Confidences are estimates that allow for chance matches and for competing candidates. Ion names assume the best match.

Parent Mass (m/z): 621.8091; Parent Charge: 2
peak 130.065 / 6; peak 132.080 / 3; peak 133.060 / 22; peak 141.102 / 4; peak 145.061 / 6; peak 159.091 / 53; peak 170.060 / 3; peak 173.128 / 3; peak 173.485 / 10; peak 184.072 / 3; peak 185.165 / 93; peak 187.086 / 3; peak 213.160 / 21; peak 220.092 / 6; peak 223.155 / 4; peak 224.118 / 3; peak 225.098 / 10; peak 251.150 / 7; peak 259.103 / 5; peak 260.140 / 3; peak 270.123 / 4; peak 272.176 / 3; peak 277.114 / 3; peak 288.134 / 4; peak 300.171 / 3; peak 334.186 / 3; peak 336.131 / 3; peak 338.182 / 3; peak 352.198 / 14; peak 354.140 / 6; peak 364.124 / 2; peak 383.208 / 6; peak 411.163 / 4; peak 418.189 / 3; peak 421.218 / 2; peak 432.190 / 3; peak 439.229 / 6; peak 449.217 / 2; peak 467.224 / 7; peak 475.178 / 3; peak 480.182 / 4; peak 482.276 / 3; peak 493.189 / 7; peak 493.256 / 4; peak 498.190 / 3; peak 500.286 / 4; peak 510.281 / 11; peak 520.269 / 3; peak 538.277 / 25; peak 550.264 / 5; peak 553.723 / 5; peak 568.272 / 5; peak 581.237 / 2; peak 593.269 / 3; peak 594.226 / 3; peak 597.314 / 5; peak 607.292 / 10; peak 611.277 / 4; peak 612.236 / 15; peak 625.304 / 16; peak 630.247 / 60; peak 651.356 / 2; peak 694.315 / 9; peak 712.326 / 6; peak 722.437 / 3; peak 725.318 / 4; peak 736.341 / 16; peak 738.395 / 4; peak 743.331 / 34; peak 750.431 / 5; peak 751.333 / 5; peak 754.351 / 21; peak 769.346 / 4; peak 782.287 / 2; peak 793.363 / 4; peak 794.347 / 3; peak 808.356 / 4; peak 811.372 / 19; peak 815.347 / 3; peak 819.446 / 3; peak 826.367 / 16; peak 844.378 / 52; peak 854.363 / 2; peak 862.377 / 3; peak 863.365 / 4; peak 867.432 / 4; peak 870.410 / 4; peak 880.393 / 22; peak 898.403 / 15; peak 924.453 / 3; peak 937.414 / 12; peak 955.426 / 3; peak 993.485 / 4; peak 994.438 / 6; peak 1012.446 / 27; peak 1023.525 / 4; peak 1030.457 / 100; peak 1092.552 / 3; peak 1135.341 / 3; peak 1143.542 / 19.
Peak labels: 133.060 = y_2, 220.092 = y_3, 277.114 = y_4, 493.189 = y_6, 630.247 = y_7, 743.331 = y_8, 844.378 = y_9, 1030.457 = y_10, 1143.542 = y_11, 213.160 = b_2, 500.286 = b_4, 750.431 = b_6, 1023.525 = b_9, 259.103 = y_4-18, 475.178 = y_6-18, 612.236 = y_7-18, 725.318 = y_8-18, 826.367 = y_9-18, 1012.446 = y_10-18, 482.276 = b_4-18, 819.446 = b_7-18, 1092.552 = b_10-18, 185.165 = a_2, 722.437 = a_6, 145.061 = int GS, 223.155 = int LH-28, 225.098 = int HS, 251.150 = int LH, 260.140 = int WT-28, 270.123 = int WT-18, 272.176 = int LW-28, 288.134 = int WT, 300.171 = int LW, 334.186 = int TLH-18, 336.131 = int HSE-18, 338.182 = int LHS, 352.198 = int TLH, 354.140 = int HSE, 411.163 = int HSEG, 439.229 = int TLHS, 467.224 = int LHSE, 538.277 = int WTLH, 159.091 = W immonium
Plausible peptides:
* VLWTLHSEGSGG | firm
PTMs: none; Elemental formula: C55H83N15O18; Theoretical neutral mass: 1241.6041 Da; Error: -0.3 ppm; Bond coverage: 9 of 11; Measured neutral mass: 1241.604 Da; Residues the ladder does not order: S7-E8

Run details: Source organism: Homo sapiens. The peptides were analyzed without enzymatic digestion. These spectra were measured on Orbitrap Fusion.